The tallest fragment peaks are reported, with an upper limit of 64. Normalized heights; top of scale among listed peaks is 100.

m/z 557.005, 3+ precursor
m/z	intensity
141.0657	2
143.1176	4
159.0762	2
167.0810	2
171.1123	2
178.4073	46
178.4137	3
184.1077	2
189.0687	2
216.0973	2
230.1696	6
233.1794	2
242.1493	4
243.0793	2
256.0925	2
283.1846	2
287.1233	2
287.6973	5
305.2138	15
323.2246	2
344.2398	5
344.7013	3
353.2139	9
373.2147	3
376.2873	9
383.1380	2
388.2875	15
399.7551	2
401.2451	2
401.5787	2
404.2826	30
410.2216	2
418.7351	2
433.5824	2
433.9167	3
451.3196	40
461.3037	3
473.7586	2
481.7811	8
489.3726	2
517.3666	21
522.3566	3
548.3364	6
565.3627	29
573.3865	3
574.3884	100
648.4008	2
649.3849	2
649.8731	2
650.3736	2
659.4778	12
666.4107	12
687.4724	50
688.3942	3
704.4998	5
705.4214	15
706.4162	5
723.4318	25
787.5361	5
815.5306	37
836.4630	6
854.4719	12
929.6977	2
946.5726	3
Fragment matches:
141.0657 int. GT-H2O
143.1176 int. IG-CO
159.0762 int. GT
171.1123 int. IG
189.0687 int. MG
216.0973 int. TN
242.1493 int. LQ
283.1846 y_2^2
305.2138 whole tag
353.2139 y_4-H2O^2
376.2873 a_1
404.2826 b_1
418.7351 y_5-H2O^2
451.3196 y_1
489.3726 a_2
517.3666 b_2
548.3364 y_2-NH3
565.3627 y_2
574.3884 b_3
648.4008 y_3-H2O
649.3849 y_3-NH3
659.4778 a_4
666.4107 y_3
687.4724 b_4
705.4214 y_4-H2O
723.4318 y_4
787.5361 a_5
815.5306 b_5
836.4630 y_5-H2O
854.4719 y_5
946.5726 b_6
Sequence: [TMTpro]-VIGLQMGTNK[TMTpro] - very high
Calculated mass: 1667.9890 Da | Backbone bonds with an ion: 9 of 9 | Measured neutral mass: 1667.993 Da | Termini: one end was not made by the enzyme | Residues whose order the peaks leave open: none

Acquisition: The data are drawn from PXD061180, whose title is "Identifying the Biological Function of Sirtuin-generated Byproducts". This sample is of Homo sapiens origin. Protease used: trypsin. The measurements used Orbitrap Fusion Lumos as the mass spectrometer and HCD for fragmentation.